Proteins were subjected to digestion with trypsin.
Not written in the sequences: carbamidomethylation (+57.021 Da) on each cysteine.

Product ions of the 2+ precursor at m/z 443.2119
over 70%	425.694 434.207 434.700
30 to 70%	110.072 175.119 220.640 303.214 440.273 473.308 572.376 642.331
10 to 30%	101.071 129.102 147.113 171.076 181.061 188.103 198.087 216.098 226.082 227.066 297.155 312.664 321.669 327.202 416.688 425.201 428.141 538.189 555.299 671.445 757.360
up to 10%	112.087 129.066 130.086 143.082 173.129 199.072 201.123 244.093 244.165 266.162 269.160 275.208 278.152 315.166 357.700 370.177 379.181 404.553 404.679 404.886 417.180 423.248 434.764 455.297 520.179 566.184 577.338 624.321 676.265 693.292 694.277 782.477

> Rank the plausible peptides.
QDSDHKR
Estimated probability: 99%
Close rivals: nothing close

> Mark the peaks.
y_1 (175.12) | y_2 (303.21) | y_3 (440.27) | y_4 (555.30) | y_4++ (278.15) | y_5 (642.33) | y_5++ (321.67) | y_6 (757.36) | y_6++ (379.18) | b_2 (244.09) | y_3-NH3 (423.25) | y_5-H2O (624.32) | y_5-H2O++ (312.66) | y_6-H2O++ (370.18) | b_2-H2O (226.08) | b_2-NH3 (227.07) | b_4-H2O (428.14) | b_5-NH3 (566.18) | b_6-H2O (693.29) | b_6-NH3 (694.28) | a_1 (101.07) | a_2 (216.10) | parent-H2O++ (434.21) | parent-NH3++ (434.70) | int(HK) (266.16) | Imm-H (110.07) | Imm-R-NH3 (112.09)

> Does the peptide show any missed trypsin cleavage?
Missed sites: 1, after K6.